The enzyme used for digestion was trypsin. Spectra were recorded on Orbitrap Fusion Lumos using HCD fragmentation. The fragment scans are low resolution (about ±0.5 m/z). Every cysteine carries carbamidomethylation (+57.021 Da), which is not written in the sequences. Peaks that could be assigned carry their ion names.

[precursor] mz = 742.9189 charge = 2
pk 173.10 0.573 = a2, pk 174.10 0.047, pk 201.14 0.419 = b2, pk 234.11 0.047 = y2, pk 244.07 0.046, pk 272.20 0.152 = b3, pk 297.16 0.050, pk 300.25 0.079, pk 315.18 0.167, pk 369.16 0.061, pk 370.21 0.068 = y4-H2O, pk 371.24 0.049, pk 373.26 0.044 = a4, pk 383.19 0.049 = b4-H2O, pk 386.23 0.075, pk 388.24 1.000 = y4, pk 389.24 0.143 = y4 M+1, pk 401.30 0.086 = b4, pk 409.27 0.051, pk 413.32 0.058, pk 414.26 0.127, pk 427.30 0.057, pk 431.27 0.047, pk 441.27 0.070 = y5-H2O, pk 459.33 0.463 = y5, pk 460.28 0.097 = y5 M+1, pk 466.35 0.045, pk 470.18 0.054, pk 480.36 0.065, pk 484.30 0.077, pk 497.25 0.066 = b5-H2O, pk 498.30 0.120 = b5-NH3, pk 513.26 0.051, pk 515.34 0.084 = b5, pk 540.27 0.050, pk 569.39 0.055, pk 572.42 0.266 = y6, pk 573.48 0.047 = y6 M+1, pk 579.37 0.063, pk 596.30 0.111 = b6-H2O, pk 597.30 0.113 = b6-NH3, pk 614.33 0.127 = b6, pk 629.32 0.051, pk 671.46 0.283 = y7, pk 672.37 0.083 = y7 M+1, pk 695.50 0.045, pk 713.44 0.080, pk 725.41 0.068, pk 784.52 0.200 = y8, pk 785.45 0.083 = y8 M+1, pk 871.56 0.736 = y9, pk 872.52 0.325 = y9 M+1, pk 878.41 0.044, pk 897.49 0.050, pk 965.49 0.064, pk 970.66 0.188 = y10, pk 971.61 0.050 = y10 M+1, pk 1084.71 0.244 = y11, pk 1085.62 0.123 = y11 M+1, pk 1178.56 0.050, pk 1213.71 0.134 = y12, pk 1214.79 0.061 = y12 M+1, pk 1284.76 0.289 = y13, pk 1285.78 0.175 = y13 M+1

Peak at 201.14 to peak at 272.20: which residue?
The spacing of 71.06 matches alanine (A), whose residue mass is 71.04.

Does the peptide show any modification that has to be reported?
No, nothing to report.

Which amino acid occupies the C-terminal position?
Lysine, i.e. K.

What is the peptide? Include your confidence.
1. TVAENVSLVIAPGSK (99%)

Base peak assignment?
The identity of the m/z 388.24 peak is y4: the last 4 residues (PGSK), charge 1+.

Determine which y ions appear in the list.
y2, y4, y5, y6, y7, y8, y9, y10, y11, y12 and y13.